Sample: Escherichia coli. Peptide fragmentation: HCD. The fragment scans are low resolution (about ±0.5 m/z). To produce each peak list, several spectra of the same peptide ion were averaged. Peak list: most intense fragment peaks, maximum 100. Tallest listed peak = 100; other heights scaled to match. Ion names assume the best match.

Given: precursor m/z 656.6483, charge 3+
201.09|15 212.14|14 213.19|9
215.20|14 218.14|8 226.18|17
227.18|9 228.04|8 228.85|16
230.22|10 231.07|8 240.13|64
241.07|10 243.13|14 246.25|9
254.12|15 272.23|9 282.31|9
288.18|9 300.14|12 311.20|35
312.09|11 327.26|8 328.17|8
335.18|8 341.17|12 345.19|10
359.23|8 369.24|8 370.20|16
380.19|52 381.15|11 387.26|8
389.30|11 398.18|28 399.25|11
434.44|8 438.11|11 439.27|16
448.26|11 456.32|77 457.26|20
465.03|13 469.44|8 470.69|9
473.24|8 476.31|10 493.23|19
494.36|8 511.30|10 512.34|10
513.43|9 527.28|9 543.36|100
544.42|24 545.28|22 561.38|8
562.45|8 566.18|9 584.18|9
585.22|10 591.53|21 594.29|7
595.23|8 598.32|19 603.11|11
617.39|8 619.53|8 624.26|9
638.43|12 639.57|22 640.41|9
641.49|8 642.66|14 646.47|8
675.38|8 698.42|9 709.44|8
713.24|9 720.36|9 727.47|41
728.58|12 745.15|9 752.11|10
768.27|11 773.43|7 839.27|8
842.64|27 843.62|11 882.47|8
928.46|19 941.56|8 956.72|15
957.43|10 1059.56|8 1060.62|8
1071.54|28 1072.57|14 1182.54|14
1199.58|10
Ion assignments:
- 288.18: y2 +IR
- 359.23: y3 +A
- 456.32: y4 +P
- 228.85: y4^2+
- 543.36: y5 +S
- 272.23: y5^2+
- 727.47: y7 +AL
- 842.64: y8 +D
- 1071.54: y10 +N[+0.9840]N
- 1199.58: y11 +Q
- 240.13: b2 +Q[-17.0265]Q
- 311.20: b3 +A
- 398.18: b4 +S
- 511.30: b5 +L
- 439.27: y4-NH3
- 638.43: y6-H2O
- 709.44: y7-H2O
- 380.19: b4-H2O
- 493.23: b5-H2O
- 212.14: a2
- 370.20: a4
- 399.25: b4 M+1
- 457.26: y4 M+1
- 494.36: b5-H2O M+1
- 544.42: y5 M+1
- 728.58: y7 M+1
- 843.62: y8 M+1
- 1072.57: y10 M+1
Top candidate: Q[-17.0265]QASLEEQN[+0.9840]NDALSPAIR
Assignment confidence: 0.50
Could also be: Q[-17.0265]QASLEEQNN[+0.9840]DALSPAIR - 0.45
Protein match: Dihydrolipoyllysine-residue succinyltransferase component of 2-oxoglutarate dehydrogenase complex (sucB, P0AFG6)